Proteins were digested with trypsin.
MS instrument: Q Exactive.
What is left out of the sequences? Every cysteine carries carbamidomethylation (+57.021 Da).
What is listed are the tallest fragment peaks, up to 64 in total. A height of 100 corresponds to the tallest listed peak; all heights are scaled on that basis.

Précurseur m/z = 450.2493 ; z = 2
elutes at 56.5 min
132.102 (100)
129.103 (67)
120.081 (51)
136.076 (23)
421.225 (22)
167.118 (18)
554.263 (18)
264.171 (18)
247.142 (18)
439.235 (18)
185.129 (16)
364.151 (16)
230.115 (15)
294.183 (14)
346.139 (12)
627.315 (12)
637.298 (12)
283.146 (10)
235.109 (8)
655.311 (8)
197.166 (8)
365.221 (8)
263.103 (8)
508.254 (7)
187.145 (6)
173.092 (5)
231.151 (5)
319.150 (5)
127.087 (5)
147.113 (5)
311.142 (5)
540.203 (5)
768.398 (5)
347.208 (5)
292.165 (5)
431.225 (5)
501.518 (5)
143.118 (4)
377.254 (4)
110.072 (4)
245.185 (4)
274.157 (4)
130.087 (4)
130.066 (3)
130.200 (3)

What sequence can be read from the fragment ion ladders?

The neutral mass is 898.484 Da for the 2+ precursor at m/z 450.2493.

b ladder, read from the N-terminal end, beginning with a proton (1.007):
b2 292.165: +291.158 = possibly K + Y (order not shown)
b3 439.235: +147.070 = F
b4 554.263: +115.028 = D
b5 655.311: +101.048 = T
b6 768.398: +113.087 = L/I
The gap from the last b ion to the whole peptide (MH+, less water) is 113.08, which corresponds to L/I

Sequence with mass gaps: <gap 291.158>FDTLL. Any L could be I.

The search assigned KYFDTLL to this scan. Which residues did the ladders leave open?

KY weighs 291.158, for the gap of 291.158.
Its calculated mass is 898.480 Da, and the precursor gives 898.484.

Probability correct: 0.99
Peaks accounted for:
ion	m/z
imm. F	120.08
y1	132.10
imm. Y	136.08
FD-CO internal	235.11
y2	245.19
FD internal	263.10
a2	264.17
b2-H2O	274.16
YF-CO internal	283.15
b2	292.17
YF internal	311.14
b5-H2O(2+)	319.15
FDT-H2O internal	346.14
FDT internal	364.15
b3-H2O	421.23
b3	439.24
b4	554.26
a5	627.32
b5-H2O	637.30
b5	655.31
b6	768.40